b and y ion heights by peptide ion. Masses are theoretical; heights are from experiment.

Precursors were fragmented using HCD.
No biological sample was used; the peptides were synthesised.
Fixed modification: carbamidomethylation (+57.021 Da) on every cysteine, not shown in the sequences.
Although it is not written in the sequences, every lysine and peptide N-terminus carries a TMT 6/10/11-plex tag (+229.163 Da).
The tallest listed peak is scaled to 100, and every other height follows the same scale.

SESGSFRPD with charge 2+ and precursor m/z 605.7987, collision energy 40
231.098 100 y2
317.202 18 b1
446.245 29 b2
490.754 77 b7++
533.277 17 b3
534.267 6 y4
539.280 16 b8++
590.298 25 b4
677.330 57 b5
678.321 27 y6
765.353 34 y7
824.399 28 b6
894.395 12 y8

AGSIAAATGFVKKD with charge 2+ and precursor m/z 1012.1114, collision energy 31
301.207 15 b1
445.261 14 b3
491.303 16 y2
558.345 37 b4
629.382 38 b5
700.419 31 b6
766.964 13 b12++
771.456 24 b7
848.561 25 y3
872.504 22 b8
945.593 100 b13++
947.629 15 y4
1151.719 27 y6
1175.662 15 b11
1252.767 24 y7
1323.804 24 y8
1394.841 24 y9
1465.878 42 y10

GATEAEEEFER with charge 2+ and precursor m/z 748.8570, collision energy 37
175.119 100 y1
287.192 21 b1
304.162 8 y2
358.229 23 b2
451.230 34 y3
459.276 17 b3
580.273 24 y4
588.319 44 b4
659.356 34 b5
709.315 20 y5
788.399 46 b6
838.358 5 y6
909.395 20 y7
917.441 34 b7
1038.438 6 y8
1046.484 34 b8
1139.485 8 y9
1193.552 8 b9
1210.522 5 y10
1322.595 11 b10

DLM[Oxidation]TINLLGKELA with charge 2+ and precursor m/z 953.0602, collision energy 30
345.197 42 b1
458.281 31 b2
605.317 18 b3
689.440 10 y4
706.364 14 b4
746.461 49 y5
787.473 33 b10++
819.448 23 b5
851.994 75 b11++
859.545 29 y6
908.536 100 b12++
933.491 12 b6
972.629 14 y7
1046.575 15 b7
1086.672 35 y8
1159.659 15 b8
1199.756 14 y9
1216.681 2 b9
1300.804 14 y10
1447.839 4 y11
1560.923 6 y12

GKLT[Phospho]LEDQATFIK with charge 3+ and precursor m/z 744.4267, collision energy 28
322.728 9 b2++
376.276 84 y1
379.270 23 b3++
469.777 15 b4++
489.360 56 y2
590.841 39 b6++
636.428 52 y3
648.354 100 b7++
737.476 86 y4
747.902 53 b9++
808.513 40 y5
928.502 12 b12++
936.572 56 y6
1051.599 24 y7
1180.641 9 y8
1293.725 25 y9
1295.701 7 b7

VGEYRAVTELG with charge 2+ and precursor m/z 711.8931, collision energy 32
189.123 14 y2
329.239 33 b1
386.260 7 b2
417.737 18 b5++
419.214 2 y4
453.256 5 b6++
502.790 8 b7++
515.303 50 b3
553.314 11 b8++
617.835 100 b9++
674.377 53 b10++
678.366 8 b4
745.420 4 y7
834.467 3 b5
908.484 58 y8
1004.573 5 b7
1037.526 6 y9
1094.548 58 y10
1234.663 7 b9

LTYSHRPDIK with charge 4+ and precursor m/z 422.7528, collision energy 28
329.857 3 b6+++
332.205 17 y6+++
343.254 19 b1
351.223 3 y4++
361.215 15 y7+++
376.276 30 y1
400.551 37 b8+++
415.570 6 y8+++
416.232 1 b5++
429.274 21 y5++
438.245 2 b9+++
444.302 65 b2
449.252 2 y9+++
489.360 14 y2
494.282 3 b6++
497.803 73 y6++
541.319 100 y7++
600.322 11 b8++
604.387 2 y3
607.365 22 b3
622.851 15 y8++
673.375 3 y9++
694.397 6 b4
701.440 8 y4

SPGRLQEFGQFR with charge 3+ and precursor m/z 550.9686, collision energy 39
175.119 100 y1
314.192 36 b4++
317.202 81 b1
322.187 17 y2
327.672 3 y5++
370.734 4 b5++
434.764 14 b6++
450.246 7 y3
471.276 25 b3
499.285 62 b7++
507.267 57 y4
572.819 28 b8++
590.815 2 y9++
601.330 55 b9++
619.325 4 y10++
654.336 84 y5
665.359 83 b10++
667.852 56 y11++
738.893 29 b11++
783.378 38 y6
911.437 23 y7
1024.521 19 y8
1201.653 2 b9

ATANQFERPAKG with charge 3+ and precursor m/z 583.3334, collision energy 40
301.207 27 b1
379.248 18 y5++
402.255 18 b2
433.297 20 y2
473.292 23 b3
504.334 19 y3
517.303 2 y7++
574.307 21 b8++
581.333 5 y8++
587.335 29 b4
601.387 100 y4
638.354 4 y9++
673.873 7 y10++
715.394 30 b5
724.396 14 y11++
862.462 6 b6
991.505 10 b7
1275.701 3 y9

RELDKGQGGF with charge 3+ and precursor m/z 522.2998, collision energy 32
166.086 50 y1
193.639 8 b1++
223.108 25 y2
258.161 15 b2++
280.129 10 y3
314.703 10 b3++
372.216 100 b4++
550.845 8 b5++
579.356 18 b6++
628.398 5 b3
643.385 27 b7++
671.896 12 b8++
700.407 27 b9++
743.425 20 b4
822.467 60 y6
937.494 8 y7
1050.578 10 y8

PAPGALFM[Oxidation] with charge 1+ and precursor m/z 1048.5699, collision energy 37
166.053 3 y1
313.122 5 y2
327.223 6 b1
398.260 100 b2
495.313 2 b3
552.334 22 b4
623.371 57 b5
651.317 4 y6
736.456 33 b6
883.524 9 b7

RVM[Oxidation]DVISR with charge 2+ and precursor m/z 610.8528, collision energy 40
175.119 80 y1
262.151 13 y2
374.205 13 b4++
375.235 6 y3
386.271 25 b1
423.739 3 b5++
474.303 100 y4
480.281 1 b6++
485.340 2 b2
523.797 1 b7++
589.330 11 y5
747.402 9 b4
835.434 2 y7
846.471 3 b5
959.555 2 b6